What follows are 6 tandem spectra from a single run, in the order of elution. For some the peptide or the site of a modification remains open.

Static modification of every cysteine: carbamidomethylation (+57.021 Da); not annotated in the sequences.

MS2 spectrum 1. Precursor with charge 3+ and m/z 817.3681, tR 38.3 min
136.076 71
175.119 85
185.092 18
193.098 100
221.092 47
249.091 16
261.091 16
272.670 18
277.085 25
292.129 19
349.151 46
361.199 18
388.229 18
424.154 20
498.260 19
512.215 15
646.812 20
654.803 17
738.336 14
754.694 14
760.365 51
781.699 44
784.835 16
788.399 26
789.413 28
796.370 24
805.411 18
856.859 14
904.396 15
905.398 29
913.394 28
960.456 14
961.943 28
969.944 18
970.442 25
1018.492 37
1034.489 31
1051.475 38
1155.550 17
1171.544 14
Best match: GYQYILECDHH(+15.99)GGDYKHWR (very weak) or GYQYILECDH(+15.99)HGGDYKHWR (very weak)
Annotation under the best match:
136.076,immonium Y
175.119,y1+
193.098,a2+
221.092,b2+
292.129,internal YQ
349.151,b3+
361.199,y2+
498.260,y3+
512.215,b4+
654.803,y10++
789.413,y5+
856.859,y13++
904.396,y14-H2O++
913.394,y14++
969.944,y15++
970.442,y15++ M+1
1018.492,y8+
1051.475,y16++
1171.544,y9+

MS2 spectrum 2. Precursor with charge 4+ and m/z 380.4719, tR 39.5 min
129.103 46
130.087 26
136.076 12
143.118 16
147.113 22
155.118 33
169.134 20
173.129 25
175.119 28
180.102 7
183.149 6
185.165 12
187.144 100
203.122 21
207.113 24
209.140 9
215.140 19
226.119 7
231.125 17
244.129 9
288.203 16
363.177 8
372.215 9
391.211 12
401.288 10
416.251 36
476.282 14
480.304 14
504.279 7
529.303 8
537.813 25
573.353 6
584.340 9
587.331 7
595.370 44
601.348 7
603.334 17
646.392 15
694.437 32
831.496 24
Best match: TLVMN(+0.98)KHVGHLLR (strong)
Annotation:
175.119,y1+
187.144,a2+
215.140,b2+
244.129,internal N(+0.98)K
288.203,y2+
401.288,y3+
416.251,y7++
480.304,y8++
529.303,y9-NH3++
537.813,y9++
595.370,y5+
603.334,y10++
694.437,y6+
831.496,y7+

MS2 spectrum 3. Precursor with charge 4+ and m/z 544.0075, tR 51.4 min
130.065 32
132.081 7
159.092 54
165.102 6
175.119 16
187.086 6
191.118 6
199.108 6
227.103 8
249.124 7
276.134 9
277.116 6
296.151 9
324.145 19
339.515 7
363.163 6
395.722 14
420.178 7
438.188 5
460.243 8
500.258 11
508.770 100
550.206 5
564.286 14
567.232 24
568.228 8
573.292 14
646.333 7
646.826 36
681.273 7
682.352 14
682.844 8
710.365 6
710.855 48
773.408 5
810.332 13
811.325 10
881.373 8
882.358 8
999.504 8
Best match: HWNEWGAFQ(+0.98)PQ(+0.98)MQSLRR (very strong)
Annotation:
159.092,immonium W
175.119,y1+
199.108,internal Q(+0.98)P-CO
227.103,internal Q(+0.98)P
276.134,internal GAF
296.151,a2+
324.145,b2+
339.515,y8+++
395.722,y6++
420.178,b3-H2O+
438.188,b3+
460.243,y7++
500.258,y8-NH3++
508.770,y8++
550.206,b4-NH3+
564.286,y9-H2O++
567.232,b4+
573.292,y9++
646.826,y10++
710.855,y12++
773.408,y6-NH3+
810.332,b6+
881.373,b7+
999.504,y8-NH3+

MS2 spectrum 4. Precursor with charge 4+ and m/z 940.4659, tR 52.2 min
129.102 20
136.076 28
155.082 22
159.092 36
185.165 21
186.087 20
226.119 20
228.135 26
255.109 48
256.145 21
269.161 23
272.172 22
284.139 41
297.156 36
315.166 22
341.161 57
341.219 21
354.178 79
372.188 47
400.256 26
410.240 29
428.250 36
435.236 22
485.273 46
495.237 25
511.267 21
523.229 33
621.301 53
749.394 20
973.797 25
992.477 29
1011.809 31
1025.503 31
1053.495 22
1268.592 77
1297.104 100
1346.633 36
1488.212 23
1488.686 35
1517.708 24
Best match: not identified

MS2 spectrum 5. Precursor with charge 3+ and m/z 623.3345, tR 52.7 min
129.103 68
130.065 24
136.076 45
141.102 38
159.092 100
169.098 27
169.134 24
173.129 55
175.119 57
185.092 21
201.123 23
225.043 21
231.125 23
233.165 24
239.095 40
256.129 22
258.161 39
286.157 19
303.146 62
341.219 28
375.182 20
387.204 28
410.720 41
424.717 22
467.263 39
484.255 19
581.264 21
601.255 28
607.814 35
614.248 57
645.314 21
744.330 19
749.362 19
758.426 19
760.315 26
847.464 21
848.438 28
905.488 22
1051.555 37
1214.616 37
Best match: APSLWVYGFSDRVGSVK (strong)
Annotation:
129.103,y1-H2O+
136.076,immonium Y
141.102,a2+
159.092,immonium W
169.098,b2+
256.129,b3+
387.204,internal SLW
484.255,internal PSLW
607.814,y11++
847.464,y8+
1051.555,y10+
1214.616,y11+

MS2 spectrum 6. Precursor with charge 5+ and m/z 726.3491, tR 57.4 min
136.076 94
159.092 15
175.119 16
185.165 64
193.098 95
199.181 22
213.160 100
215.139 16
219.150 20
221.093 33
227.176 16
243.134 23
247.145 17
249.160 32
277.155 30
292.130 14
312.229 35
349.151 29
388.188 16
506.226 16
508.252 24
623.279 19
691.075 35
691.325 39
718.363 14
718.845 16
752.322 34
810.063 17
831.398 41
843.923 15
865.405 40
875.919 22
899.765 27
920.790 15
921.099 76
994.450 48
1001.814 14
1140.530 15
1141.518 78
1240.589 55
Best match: GYQYLLEPGDFRHWNEWGAFQPQ(+0.98)M(+15.99)QSLRR with an M+1 precursor (very weak) or GYQYLLEPGDFRHWN(+0.98)EWGAFQPQ(+0.98)M(+15.99)QSLRR (very weak) or GYQYLLEPGDFRHWN(+0.98)EWGAFQ(+0.98)PQM(+15.99)QSLRR (very weak) or GYQYLLEPGDFRHWN(+0.98)EWGAFQPQM(+15.99)Q(+0.98)SLRR (very weak)
Annotation under the best match:
136.076,immonium Y
159.092,immonium W
175.119,y1+
193.098,a2+
221.093,b2+
349.151,b3+
508.252,y8-NH3++
718.363,y12++
843.923,y14-CH4SO++
875.919,y14++
994.450,b16-H2O++

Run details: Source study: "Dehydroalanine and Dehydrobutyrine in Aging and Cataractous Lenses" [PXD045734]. This one is from Homo sapiens. The study quantifies dehydroalanine and dehydrobutyrine modifications on human lens proteins as a function of donor age and age-related nuclear cataract. Lenses from donors of different age groups, with or without cataract, were dissected into regions and fractionated by solubility before label-free proteomics. Sample conditions: material: lens fiber cells; extract: urea-insoluble fraction; lens region: cortex. Enzyme: trypsin. For these measurements the instrument was Q Exactive and fragmentation was done by HCD.